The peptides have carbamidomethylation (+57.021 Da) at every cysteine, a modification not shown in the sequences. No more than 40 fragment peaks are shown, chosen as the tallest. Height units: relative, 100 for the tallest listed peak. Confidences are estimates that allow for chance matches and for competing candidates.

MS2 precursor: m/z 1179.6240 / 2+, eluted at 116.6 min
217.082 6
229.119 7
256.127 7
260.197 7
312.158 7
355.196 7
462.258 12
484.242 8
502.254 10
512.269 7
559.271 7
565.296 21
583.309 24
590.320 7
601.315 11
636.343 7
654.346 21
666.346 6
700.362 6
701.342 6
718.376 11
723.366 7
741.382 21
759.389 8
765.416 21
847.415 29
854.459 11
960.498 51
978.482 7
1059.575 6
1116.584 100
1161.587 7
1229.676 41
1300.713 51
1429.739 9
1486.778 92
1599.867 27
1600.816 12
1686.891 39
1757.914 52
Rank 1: LDTATVASLGEAIGVLEQQSDLK
Conf.: 99%
Species: Escherichia coli; Neutral mass: 2357.233 Da
Matched peaks: 260.197 [y2], 462.258 [y4], 590.320 [y5], 718.376 [y6], 847.415 [y7], 960.498 [y8], 1059.575 [y9], 1116.584 [y10], 1229.676 [y11], 1300.713 [y12], 1429.739 [y13], 1486.778 [y14], 1599.867 [y15], 1686.891 [y16], 1757.914 [y17], 229.119 [b2], 502.254 [b5], 601.315 [b6], 759.389 [b8], 700.362 [y6-H2O], 701.342 [y6-NH3], 312.158 [b3-H2O], 484.242 [b5-H2O], 583.309 [b6-H2O], 654.346 [b7-H2O], 741.382 [b8-H2O], 854.459 [b9-H2O], 217.082 [DT internal]

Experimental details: The sample is from Escherichia coli. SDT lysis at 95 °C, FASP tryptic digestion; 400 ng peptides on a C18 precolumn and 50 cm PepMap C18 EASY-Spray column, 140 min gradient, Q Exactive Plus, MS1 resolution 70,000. Sample conditions: strain: K-12; material: cell pellet; medium: M9 minimal medium with glucose. Proteolysis was carried out with trypsin. Fragmentation was carried out by HCD, with Q Exactive Plus as the instrument.